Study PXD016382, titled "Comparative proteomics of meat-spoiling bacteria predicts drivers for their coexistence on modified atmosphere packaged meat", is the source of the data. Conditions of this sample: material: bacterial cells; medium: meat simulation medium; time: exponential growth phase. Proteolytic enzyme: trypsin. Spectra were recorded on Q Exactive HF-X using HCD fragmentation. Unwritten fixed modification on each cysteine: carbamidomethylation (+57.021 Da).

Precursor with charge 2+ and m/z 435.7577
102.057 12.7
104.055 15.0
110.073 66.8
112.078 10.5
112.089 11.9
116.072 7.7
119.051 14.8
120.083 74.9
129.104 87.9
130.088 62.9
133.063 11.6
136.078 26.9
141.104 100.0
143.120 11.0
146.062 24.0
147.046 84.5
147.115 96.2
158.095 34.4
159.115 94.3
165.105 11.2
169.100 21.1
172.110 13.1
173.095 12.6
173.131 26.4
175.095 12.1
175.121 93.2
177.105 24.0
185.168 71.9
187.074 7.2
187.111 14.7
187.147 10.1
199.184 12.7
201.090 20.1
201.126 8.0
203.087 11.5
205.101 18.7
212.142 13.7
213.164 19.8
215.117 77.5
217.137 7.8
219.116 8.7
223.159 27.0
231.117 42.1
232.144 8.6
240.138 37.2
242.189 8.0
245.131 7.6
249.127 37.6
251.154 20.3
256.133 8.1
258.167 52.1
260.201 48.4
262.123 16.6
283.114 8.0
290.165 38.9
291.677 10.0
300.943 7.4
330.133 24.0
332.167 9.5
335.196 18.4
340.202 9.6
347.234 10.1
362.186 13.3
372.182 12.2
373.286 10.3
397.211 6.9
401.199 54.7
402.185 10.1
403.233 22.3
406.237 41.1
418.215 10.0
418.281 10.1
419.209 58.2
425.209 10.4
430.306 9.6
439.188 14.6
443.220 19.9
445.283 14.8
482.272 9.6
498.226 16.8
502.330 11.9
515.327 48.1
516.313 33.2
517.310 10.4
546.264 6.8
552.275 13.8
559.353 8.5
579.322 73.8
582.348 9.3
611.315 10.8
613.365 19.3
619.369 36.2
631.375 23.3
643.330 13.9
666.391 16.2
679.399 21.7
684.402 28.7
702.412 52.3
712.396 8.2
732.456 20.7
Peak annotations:
* 147.115 = y1 +K
* 260.201 = y2 +I
* 373.286 = y3 +I
* 502.330 = y4 +E
* 631.375 = y5 +E
* 702.412 = y6 +A
* 169.100 = b2 +S[-18.0106]V
* 240.138 = b3 +A
* 498.226 = b5 +EE
* 611.315 = b6 +I
* 129.104 = y1-H2O
* 130.088 = y1-NH3
* 242.189 = y2-H2O
* 613.365 = y5-H2O
* 684.402 = y6-H2O
* 141.104 = a2
* 212.142 = a3
* 330.133 = int. AEE
* 372.182 = int. EEI
* 443.220 = int. AEEI
* 102.057 = imm E
Candidate: S[-18.0106]VAEEIIK
P(correct): 0.80
Precursor neutral mass: 869.501 Da